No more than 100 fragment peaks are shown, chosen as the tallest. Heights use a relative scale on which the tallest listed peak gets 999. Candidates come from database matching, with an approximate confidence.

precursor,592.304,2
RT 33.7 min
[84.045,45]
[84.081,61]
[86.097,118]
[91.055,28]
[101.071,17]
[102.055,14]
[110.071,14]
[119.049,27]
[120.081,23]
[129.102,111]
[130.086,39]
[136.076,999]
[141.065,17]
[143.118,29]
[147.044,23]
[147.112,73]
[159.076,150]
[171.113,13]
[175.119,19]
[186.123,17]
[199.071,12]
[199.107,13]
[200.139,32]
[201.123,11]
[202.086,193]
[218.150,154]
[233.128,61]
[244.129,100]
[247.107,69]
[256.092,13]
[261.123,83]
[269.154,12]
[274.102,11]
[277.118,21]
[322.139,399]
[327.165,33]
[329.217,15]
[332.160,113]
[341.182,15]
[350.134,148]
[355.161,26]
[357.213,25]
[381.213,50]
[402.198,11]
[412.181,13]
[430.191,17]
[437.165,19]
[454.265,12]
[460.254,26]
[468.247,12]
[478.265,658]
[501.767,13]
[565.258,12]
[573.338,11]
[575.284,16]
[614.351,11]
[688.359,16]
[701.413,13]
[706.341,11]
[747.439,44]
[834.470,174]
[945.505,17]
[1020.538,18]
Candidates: {"(cam)-YESGVIPYAK": "75%", "YE(cam)SGVIPYAK": "15%"}
The doubt is over which residue is modified.
Source protein: Ribulose bisphosphate carboxylase large chain (rbcL, Q9TK52); Position in protein: 16-25; Organism: Phaeodactylum tricornutum; Neutral mass: 1182.593 Da
What each peak is, assuming the first: 147.112 y1, 218.150 y2, 381.213 y3, 478.265 y4, 747.439 y7, 834.470 y8, 350.134 b2, 437.165 b3, 706.341 b6, 129.102 y1-H2O, 130.086 y1-NH3, 200.139 y2-H2O, 201.123 y2-NH3, 460.254 y4-H2O, 945.505 y9-H2O, 322.139 a2, 233.128 internal-PY-CO, 244.129 internal-SGV, 256.092 internal-ESG-H2O, 261.123 internal-PY, 274.102 internal-ESG, 332.160 internal-PYA, 357.213 internal-SGVI, 84.045 immonium E-H2O, 84.081 immonium K-NH3, 86.097 immonium L/I, 102.055 immonium E, 136.076 immonium Y

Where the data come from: The analysed material came from Phaeodactylum tricornutum. Recorded for this sample: material: cells. The digesting enzyme was trypsin. Source instrument: Q Exactive Plus.